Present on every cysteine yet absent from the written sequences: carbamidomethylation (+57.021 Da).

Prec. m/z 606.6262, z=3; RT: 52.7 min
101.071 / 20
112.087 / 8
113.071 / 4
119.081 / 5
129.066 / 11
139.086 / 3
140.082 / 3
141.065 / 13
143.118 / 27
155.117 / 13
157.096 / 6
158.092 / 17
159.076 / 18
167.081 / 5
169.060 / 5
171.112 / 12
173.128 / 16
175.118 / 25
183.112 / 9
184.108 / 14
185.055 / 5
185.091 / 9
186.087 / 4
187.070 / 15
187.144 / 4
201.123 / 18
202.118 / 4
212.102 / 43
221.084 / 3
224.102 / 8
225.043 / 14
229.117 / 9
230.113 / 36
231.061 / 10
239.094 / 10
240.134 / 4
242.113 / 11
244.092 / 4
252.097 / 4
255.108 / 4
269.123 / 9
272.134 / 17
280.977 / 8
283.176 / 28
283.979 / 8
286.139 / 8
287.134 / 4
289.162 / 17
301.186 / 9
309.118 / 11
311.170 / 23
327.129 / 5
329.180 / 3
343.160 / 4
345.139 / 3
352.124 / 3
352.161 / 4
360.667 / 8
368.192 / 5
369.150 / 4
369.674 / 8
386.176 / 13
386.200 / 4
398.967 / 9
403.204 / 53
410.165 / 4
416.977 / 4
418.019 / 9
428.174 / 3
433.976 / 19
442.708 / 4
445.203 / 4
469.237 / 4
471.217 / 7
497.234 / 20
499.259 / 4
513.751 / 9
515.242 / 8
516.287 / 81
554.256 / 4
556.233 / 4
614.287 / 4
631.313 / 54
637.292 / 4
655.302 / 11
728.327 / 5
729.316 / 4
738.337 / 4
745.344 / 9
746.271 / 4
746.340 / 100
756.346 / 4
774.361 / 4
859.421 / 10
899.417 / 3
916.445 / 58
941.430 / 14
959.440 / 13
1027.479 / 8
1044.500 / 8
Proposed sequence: AGTVGEGTTQGLDDLNNR - near certain, 99%
Modified residues: none | Formula: C72H120N24O31 | Explained intensity: 76% | Backbone bonds with an ion: 14 of 17 | Protein: Fructose-bisphosphate aldolase (bma-aldo-1, A0A0H5S7G0) | Protein's organism: Brugia malayi | Observed mass: 1816.857 Da | Cleavage: one end was not made by the enzyme
Ion assignments: 746.34 y6+ | 516.29 y4+ | 916.45 y8+ | 631.31 y5+ | 403.20 y3+ | 212.10 b3-H2O+ | 230.11 b3+ | 143.12 GL-CO internal | 175.12 y1+ | 311.17 b4-H2O+ | 497.23 b6-H2O+ | 101.07 a2+ | 201.12 TV internal | 159.08 GT internal | 272.13 y2-NH3+ | 158.09 y1-NH3+ | 289.16 y2+ | 173.13 TV-CO internal | 187.07 GE internal | 941.43 b11-H2O+ | 141.07 GT-H2O internal | 959.44 b11+ | 386.18 y3-NH3+ | 171.11 GL internal | 129.07 b2+ | 655.30 b8-H2O+ | 859.42 y7+ | 231.06 DD internal | 183.11 TV-H2O internal | 301.19 a4+ | 513.75 y9-H2O++ | 745.34 y14++ | 229.12 LD internal | 269.12 TQG-H2O internal | 112.09 imm R-NH3 | 1044.50 y9+ | 1027.48 y9-NH3+ | 286.14 VGE internal | 515.24 b6+ | 157.10 VG internal | 169.06 GE-H2O internal | 368.19 b5-H2O+ | 728.33 y6-H2O+ | 554.26 b7-H2O+ | 244.09 GEG internal | 343.16 DLN internal | 756.35 b9-H2O+ | 614.29 y5-NH3+ | 729.32 y6-NH3+ | 186.09 QG internal | 499.26 y4-NH3+ | 202.12 a3+ | 774.36 b9+ | 287.13 TQG internal | 386.20 b5+ | 329.18 b4+ | 345.14 GEGT internal | 899.42 y8-NH3+

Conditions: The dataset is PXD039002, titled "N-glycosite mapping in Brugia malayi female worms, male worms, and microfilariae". This one is from Brugia malayi. Sample details: material: whole worms; time: adult female; treatment: PNGase F deglycosylation in 18O water; extract: total tryptic peptides (no enrichment). enzyme=trypsin. Instrument: Q Exactive (fragmentation by HCD).